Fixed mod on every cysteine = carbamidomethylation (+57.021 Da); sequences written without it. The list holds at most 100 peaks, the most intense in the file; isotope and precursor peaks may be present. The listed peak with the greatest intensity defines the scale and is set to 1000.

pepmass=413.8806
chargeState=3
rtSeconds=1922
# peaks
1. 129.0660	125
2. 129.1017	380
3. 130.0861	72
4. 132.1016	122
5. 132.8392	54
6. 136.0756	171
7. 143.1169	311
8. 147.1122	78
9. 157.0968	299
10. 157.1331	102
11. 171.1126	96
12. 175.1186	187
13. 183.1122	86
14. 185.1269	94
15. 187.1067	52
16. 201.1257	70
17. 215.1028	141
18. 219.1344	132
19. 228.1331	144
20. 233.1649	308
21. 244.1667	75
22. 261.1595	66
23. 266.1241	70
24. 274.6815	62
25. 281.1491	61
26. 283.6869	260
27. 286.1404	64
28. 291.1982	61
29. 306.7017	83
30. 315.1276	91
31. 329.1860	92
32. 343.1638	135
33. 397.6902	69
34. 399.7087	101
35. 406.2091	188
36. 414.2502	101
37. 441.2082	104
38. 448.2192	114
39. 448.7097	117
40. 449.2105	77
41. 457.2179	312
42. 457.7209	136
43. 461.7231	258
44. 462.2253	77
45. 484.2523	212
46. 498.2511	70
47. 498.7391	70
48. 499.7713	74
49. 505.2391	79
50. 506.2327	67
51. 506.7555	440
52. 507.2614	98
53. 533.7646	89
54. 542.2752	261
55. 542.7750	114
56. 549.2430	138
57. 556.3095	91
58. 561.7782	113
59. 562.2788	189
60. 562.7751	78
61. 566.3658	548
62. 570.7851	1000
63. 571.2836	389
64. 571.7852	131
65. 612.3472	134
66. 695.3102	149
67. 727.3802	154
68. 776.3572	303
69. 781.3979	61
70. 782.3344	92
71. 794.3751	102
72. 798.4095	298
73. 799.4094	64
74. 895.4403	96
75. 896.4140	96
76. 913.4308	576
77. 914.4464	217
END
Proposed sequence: VGAVDADKHQSL - 0.99
Modified residues: none
Source protein: Protein disulfide-isomerase A6 (Pdia6, A0A8C2MCQ6)
Taxon: Cricetulus griseus
Neutral mass: 1238.620 Da
Stretches of unproven order: H9-Q10
Fragment annotation: 132.10 -> y1, 219.13 -> y2, 484.25 -> y4, 612.35 -> y5, 727.38 -> y6, 798.41 -> y7, 399.71 -> y7^2, 913.43 -> y8, 457.22 -> y8^2, 506.76 -> y9^2, 542.28 -> y10^2, 570.79 -> y11^2, 157.10 -> b2, 228.13 -> b3, 201.13 -> y2-H2O, 329.19 -> y3-H2O, 896.41 -> y8-NH3, 448.22 -> y8-H2O^2, 448.71 -> y8-NH3^2, 533.76 -> y10-NH3^2, 561.78 -> y11-H2O^2, 562.28 -> y11-NH3^2, 129.10 -> a2, 129.07 -> internal GA, 143.12 -> internal AV-CO, 171.11 -> internal AV, 187.11 -> internal VD-CO, 215.10 -> internal VD, 266.12 -> internal HQ, 286.14 -> internal AVD, 343.16 -> internal GAVD, 449.21 -> y8-NH3^2 isotope, 457.72 -> y8^2 isotope, 507.26 -> y9^2 isotope, 542.78 -> y10^2 isotope, 562.78 -> y11-NH3^2 isotope, 571.28 -> y11^2 isotope, 571.79 -> y11^2 2nd isotope, 799.41 -> y7 isotope

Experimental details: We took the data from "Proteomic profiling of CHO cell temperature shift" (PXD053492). The sample was obtained from Cricetulus griseus. Sample details: strain: CHO-K1 (monoclonal antibody producing); material: cells; medium: SFM-II; treatment: 37 °C (no shift). The proteins were cleaved with trypsin. Acquisition details: instrument Orbitrap Eclipse, fragmentation HCD.